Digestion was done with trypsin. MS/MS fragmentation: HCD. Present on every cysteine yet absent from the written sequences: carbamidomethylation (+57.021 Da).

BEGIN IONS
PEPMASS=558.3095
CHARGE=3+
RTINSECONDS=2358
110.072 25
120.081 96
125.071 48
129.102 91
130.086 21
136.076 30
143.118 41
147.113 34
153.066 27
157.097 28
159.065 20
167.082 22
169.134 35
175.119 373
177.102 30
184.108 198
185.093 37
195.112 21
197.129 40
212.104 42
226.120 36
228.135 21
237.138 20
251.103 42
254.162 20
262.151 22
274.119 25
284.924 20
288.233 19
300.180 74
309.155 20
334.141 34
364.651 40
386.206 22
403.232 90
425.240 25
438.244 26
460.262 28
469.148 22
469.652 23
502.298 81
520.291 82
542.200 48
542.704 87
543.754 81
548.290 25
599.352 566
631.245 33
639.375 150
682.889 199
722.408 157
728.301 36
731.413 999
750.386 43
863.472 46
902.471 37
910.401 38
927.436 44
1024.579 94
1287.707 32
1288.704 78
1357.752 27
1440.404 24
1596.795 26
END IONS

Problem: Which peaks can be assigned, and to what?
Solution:
- y1, 175.12
- y3, 403.23
- y4, 502.30
- y5, 599.35
- y5^2, 300.18
- y9, 1024.58
- y11^2, 639.38
- y12^2, 682.89
- y13^2, 731.41
- b2, 212.10
- b3, 309.16
- y3-NH3, 386.21
- y13-H2O^2, 722.41
- a2, 184.11
- int(PS-CO), 157.10
- int(PS-H2O), 167.08
- int(PV-CO), 169.13
- int(PS), 185.09
- int(PP), 195.11
- int(PV), 197.13
- int(PR), 254.16
- int(PVLD), 425.24
- int(PSPR), 438.24

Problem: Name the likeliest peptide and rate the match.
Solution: NPPSPRPSQLPVLDR, confident

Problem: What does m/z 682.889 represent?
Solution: Ion y12^2 is the peak at m/z 682.889: the last 12 residues (SPRPSQLPVLDR), charge 2+.

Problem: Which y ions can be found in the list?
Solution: y1, y3, y4, y5, y9, y11, y12 and y13.